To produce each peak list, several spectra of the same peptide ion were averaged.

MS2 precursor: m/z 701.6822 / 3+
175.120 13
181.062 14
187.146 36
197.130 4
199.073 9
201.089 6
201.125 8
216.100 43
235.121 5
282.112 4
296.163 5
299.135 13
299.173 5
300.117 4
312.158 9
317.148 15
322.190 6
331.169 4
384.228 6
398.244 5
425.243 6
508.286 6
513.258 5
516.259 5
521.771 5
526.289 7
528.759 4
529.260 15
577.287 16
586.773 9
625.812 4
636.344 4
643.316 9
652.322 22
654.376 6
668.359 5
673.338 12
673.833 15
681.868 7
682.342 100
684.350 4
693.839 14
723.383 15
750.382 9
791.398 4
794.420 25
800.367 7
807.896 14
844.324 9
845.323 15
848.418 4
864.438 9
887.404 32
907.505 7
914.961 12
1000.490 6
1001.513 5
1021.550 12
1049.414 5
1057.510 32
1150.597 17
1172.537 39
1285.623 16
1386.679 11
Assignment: SQTIDLTLDGLSCGHC[+57.0215]VKR
Chance of being right: 0.60
Other candidates: something else, 0.40
Fragment matches: 175.120 y1, 199.073 b2-NH3, 216.100 b2, 299.135 b3-H2O, 300.117 b3-NH3, 317.148 b3, 682.342 y5-NH3, 1386.679 b14-H2O

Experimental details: Taxon: Escherichia coli. Note that fragmentation was by HCD.